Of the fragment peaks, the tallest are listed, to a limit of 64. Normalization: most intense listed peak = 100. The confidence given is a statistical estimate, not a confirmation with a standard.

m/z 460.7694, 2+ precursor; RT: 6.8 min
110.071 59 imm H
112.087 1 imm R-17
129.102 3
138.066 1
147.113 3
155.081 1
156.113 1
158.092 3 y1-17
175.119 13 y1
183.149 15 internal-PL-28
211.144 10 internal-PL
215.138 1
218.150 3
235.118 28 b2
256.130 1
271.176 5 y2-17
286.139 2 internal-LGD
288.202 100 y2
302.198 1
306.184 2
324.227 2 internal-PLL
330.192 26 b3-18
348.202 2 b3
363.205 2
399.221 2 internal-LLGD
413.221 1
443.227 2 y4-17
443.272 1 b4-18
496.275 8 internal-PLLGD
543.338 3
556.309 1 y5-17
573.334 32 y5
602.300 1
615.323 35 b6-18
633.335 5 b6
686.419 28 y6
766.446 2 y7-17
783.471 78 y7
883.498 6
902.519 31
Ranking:
1. HPLLGDLR (leaning, 80%)
2. HPILGDIR (doubtful, 20%)
I/L variants: identical fragment masses.
Measured neutral mass: 919.524 Da

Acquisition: Protease for the digest: trypsin. Instrument = Orbitrap Fusion Lumos.